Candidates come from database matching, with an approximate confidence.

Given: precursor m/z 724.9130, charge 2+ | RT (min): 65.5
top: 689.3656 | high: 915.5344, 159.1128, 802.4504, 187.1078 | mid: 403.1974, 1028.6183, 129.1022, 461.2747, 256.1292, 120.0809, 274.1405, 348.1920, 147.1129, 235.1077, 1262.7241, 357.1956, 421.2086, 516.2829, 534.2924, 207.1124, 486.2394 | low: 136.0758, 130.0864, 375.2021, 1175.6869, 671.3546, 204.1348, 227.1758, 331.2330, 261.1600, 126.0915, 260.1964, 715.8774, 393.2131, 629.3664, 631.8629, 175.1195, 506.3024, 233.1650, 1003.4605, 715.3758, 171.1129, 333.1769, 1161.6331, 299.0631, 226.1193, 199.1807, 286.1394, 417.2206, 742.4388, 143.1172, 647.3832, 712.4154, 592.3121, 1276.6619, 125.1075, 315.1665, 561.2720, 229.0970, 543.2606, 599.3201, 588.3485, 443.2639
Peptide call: SVSFIIIPMKEGK - 0.99
PTMs: none | Molecular formula: C67H113N15O18S | Monoisotopic mass: 1447.8109 Da | Cleavages seen: 11 of 12 | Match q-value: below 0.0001 | Source protein: Complement C3 (LOC127354389, A0A8C4HN87)
What each peak is: 120.08 [imm(F)], 129.10 [y1-H2O], 130.09 [y1-NH3], 147.11 [y1], 159.11 [a2], 187.11 [b2], 199.18 [internal II-CO], 204.13 [y2], 207.11 [internal SF-CO], 227.18 [internal II], 233.17 [internal FI-CO], 235.11 [internal SF], 256.13 [b3-H2O], 261.16 [internal FI], 274.14 [b3], 315.17 [y3-H2O], 333.18 [y3], 348.19 [internal SFI], 357.20 [internal PMK], 393.21 [y7-NH3^2], 403.20 [b4-H2O], 421.21 [b4], 443.26 [y4-H2O], 461.27 [y4], 486.24 [internal PMKE], 506.30 [y9-NH3^2], 516.28 [b5-H2O], 534.29 [b5], 543.26 [internal PMKEG], 588.35 [y10^2], 592.31 [y5], 629.37 [b6-H2O], 631.86 [y11^2], 647.38 [b6], 671.35 [y6-H2O], 689.37 [y6], 802.45 [y7], 915.53 [y8], 1028.62 [y9], 1175.69 [y10], 1262.72 [y11]

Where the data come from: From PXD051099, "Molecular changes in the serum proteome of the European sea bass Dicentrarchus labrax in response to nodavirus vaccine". The sample was taken from Dicentrarchus labrax. Recorded for this sample: material: blood serum. The peptides result from digestion with trypsin. Instrument of acquisition: Orbitrap Exploris 480.